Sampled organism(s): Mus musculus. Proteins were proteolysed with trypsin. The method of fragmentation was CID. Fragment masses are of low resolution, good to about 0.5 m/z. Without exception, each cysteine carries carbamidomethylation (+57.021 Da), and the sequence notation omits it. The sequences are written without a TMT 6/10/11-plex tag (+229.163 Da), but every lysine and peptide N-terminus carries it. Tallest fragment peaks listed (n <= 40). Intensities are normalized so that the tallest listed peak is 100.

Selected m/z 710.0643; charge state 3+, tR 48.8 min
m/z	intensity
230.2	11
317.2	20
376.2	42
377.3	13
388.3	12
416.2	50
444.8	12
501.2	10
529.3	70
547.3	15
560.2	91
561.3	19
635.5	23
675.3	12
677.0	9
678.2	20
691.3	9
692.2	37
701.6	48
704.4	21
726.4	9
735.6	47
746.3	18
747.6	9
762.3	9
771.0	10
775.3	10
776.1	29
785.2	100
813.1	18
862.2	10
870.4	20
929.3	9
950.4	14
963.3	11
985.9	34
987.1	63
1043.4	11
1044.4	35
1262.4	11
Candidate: CNPMRPGAGVISVPSK (confidence 0.99)
Calculated monoisotopic mass: 2127.1698 Da; Bond coverage: 7 of 15; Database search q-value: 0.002; Measured neutral mass: 2127.171 Da
Peaks accounted for: 376.2 (y1 +K); 560.2 (y3 +PS); 746.3 (y5 +SV); 813.1 (y14^2); 444.8 (b5^2); 635.5 (b10^2); 692.2 (b11^2 +I); 735.6 (b12^2 +S); 785.2 (b13^2 +V); 726.4 (b12-H2O^2); 776.1 (b13-H2O^2); 870.4 (b5-H2O or y15^2); 377.3 (y1 M+1); 561.3 (y3 M+1)